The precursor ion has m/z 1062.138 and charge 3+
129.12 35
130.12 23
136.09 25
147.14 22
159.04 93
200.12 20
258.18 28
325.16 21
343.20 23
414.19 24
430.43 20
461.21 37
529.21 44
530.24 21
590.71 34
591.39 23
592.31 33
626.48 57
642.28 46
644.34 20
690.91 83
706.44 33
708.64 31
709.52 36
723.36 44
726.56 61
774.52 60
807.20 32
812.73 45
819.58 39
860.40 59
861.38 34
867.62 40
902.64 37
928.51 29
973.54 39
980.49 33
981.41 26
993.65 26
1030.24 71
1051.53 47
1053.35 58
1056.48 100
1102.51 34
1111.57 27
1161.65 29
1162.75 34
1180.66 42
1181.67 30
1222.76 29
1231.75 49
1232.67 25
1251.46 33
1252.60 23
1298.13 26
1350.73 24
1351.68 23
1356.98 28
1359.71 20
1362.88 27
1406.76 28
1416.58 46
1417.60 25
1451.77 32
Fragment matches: y1 +K 147.14; y4 +GQE 461.21; y5 +M 592.31; y6 +M 723.36; y7 +H 860.40; y8 +L 973.54; y9 +E 1102.51; y11 +EQ 1359.71; y12 +G 1416.58; y13++ +M 774.52; y14++ +W 867.62; b2 +AQ 200.12; b8 980.49; b9 +A 1051.53; b10 +E 1180.66; b10++ 590.71; b11 +A 1251.46; b11++ 626.48; b12++ +E 690.91; b13 +A 1451.77; b13++ 726.56; b14++ +W 819.58; b21++ 1231.75; b23++ +MM 1362.88; y1-H2O 129.12; y2-H2O 258.18; b21-H2O++ 1222.76; precursor-H2O+++ 1056.48; imm. Y 136.09; imm. W 159.04; y7 isotope 861.38; b8 isotope 981.41; b10 isotope 1181.67; b11 isotope 1252.60; y12 isotope 1417.60
Suggested sequence: AQQFYRDAAEAEAWMGEQELHMMGQEK, probability 99%
Mods: none
Intensity explained: 61%
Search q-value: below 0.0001
From protein: Spectrin beta chain (Sptbn2, Q68FG2)
Location: 1590-1616
Taxon: Mus musculus

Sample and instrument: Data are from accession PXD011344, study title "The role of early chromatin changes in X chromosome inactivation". The sample is from Mus musculus. Conditions of this sample: strain: TX1072 female embryonic stem cell line or derived clone; material: embryonic stem cell nuclear extract; extract: anti-FLAG immunoprecipitation, on-bead digest. Proteins were subjected to digestion with trypsin. Acquisition: HCD on Orbitrap Fusion. Fragment m/z values are accurate only to about 0.5.